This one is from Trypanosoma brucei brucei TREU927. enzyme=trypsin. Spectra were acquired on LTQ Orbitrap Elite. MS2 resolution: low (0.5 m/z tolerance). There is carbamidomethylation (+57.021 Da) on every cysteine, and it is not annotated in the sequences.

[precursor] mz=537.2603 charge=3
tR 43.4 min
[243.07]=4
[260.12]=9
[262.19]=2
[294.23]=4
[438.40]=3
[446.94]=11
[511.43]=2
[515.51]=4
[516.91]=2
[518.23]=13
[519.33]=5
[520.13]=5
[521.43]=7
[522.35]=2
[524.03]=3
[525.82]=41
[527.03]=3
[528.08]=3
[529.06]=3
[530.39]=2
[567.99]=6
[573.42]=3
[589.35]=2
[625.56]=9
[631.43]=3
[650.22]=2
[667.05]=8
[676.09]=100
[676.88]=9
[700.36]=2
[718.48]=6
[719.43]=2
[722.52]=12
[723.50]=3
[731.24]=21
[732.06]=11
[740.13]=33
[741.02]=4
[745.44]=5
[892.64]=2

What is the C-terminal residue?
K, lysine.

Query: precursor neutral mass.
It is 1608.759 Da, since (m/z − 1.00728) × 3 gives that value.

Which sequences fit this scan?
1) MQTDLEFNLSHFK [99%]

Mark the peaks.
260.12 is b2, 294.23 is y2, 446.94 is y7^2, 511.43 is y8^2, 518.23 is y4, 519.33 is y4 13C, 567.99 is y9^2, 589.35 is b5, 625.56 is y10^2, 631.43 is y5, 667.05 is y11-H2O^2, 676.09 is y11^2, 700.36 is b6-H2O, 718.48 is b6, 719.43 is b6 13C, 731.24 is y12-H2O^2 or y12-NH3^2, 740.13 is y12^2, 745.44 is y6, 892.64 is y7

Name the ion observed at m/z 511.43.
Ion y8^2 is the peak at m/z 511.43: the last 8 residues (EFNLSHFK), charge 2+.